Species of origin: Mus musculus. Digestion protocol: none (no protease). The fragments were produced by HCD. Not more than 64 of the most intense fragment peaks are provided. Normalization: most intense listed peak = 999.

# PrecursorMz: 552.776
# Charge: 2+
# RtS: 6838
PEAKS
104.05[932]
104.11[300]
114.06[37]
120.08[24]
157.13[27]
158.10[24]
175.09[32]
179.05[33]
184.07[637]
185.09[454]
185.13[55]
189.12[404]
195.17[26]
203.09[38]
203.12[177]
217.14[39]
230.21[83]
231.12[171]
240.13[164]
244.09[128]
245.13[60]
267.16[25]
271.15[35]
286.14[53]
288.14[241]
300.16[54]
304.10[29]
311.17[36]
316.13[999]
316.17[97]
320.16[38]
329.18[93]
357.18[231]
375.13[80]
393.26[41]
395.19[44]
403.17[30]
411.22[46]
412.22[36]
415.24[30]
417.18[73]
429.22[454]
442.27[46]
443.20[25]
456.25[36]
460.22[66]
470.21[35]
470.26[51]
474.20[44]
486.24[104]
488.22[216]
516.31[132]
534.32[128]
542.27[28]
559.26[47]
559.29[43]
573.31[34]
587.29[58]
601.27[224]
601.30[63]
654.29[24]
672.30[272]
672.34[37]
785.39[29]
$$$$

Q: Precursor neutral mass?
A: 1103.537 Da = 2 × (m/z − 1.00728).

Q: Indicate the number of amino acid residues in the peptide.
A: Peptide length = 11 residues.

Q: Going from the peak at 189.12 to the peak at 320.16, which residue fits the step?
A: That is a gap of 131.04, so it matches methionine (M) (residue mass 131.04).

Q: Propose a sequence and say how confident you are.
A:
  [Acetyl]-AAMLGDAIMVA [firm]

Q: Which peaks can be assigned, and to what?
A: y2 (189.12) | y3 (320.16) | b1 (114.06) | b2 (185.09) | b3 (316.13) | b4 (429.22) | b5 (486.24) | b6 (601.27) | b7 (672.30) | b8 (785.39) | y4-H2O (415.24) | y6-H2O (601.30) | b7-H2O (654.29) | a3 (288.14) | int AI-CO (157.13) | int AM-CO (175.09) | int AI (185.13) | int AM (203.09) | int MV-CO (203.12) | int ML-CO (217.14) | int MV (231.12) | int GDA (244.09) | int ML (245.13) | int LGD (286.14) | int DAI (300.16) | int AML (316.17) | int LGDA (357.18) | int MLGD (417.18) | imm(M) (104.05)

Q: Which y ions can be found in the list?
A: y2 and y3.

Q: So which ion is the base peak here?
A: At m/z 316.13 the ion is b3, which denotes the first 3 residues (AAM), charge 1+.

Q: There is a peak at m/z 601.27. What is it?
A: The identity of the m/z 601.27 peak is b6: the first 6 residues (AAMLGD), charge 1+.

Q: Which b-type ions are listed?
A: b1, b2, b3, b4, b5, b6, b7 and b8.